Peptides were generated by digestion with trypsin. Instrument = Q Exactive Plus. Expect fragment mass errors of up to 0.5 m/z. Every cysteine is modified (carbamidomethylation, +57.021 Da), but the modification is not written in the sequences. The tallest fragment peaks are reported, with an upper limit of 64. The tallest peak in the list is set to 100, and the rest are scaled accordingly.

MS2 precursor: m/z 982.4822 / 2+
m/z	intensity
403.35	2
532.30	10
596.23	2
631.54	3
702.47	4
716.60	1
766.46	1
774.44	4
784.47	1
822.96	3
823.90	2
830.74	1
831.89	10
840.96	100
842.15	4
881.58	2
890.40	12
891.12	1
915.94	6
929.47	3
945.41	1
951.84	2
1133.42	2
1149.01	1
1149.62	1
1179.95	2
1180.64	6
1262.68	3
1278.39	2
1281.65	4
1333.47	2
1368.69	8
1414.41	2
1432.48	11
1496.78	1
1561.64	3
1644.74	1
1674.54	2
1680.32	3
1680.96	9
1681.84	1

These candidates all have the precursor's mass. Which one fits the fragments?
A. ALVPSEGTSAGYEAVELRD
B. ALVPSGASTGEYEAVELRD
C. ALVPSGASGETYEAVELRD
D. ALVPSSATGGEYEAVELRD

(B)
b and y ions with a match: 17 for A, 21 for B, 19 for C and 18 for D.

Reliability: firm
Peak identities:
mz,ion
403.35,y3
532.30,y4
596.23,b7
631.54,y5
702.47,y6
766.46,b9-H2O
784.47,b9
831.89,y16-H2O++
840.96,y16++
890.40,y17++
915.94,b18++
1180.64,y10
1262.68,b13
1281.65,y11
1333.47,b14
1368.69,y12
1432.48,b15
1561.64,b16
1680.96,y16
1681.84,y16 13C